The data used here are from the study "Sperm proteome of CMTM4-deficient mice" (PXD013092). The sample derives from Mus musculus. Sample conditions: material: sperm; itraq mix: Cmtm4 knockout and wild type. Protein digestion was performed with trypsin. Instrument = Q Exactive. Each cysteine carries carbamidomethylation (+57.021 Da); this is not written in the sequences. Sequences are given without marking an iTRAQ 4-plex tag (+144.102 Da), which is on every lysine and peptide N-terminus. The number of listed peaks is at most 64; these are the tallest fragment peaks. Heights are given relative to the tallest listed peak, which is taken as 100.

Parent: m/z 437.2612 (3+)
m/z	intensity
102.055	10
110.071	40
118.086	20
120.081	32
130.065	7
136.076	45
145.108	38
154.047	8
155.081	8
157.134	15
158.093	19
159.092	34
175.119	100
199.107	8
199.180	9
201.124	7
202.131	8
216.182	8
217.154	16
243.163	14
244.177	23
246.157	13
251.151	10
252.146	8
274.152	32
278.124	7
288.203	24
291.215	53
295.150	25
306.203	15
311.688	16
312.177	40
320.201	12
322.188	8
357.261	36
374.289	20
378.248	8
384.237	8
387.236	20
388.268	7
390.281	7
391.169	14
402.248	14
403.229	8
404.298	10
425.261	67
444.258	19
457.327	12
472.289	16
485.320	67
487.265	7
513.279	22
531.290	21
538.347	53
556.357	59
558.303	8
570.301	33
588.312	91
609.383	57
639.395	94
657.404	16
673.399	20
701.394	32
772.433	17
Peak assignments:
175.119	y1
588.312	b5
425.261	y3
609.383	y5
538.347	y4
110.071	immonium H
312.177	y2
145.108	whole tag
570.301	b5-H2O
274.152	b1
701.394	b6
295.150	y2-NH3
513.279	b4-H2O
531.290	b4
387.236	b2
673.399	a6
444.258	b3
158.093	y1-NH3
772.433	b7
246.157	a1
251.151	internal IH
102.055	immonium E
Proposed peptide: ELGSGLALIHR (0.99)
Modified residues: only the fixed ones
Chemical formula: C55[13C]3H100N17[15N]O16
Calculated mass: 1308.7636 Da
Precursor error: -1.4 ppm
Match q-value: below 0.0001
Protein's organism: Mus musculus
Measured neutral mass: 1308.762 Da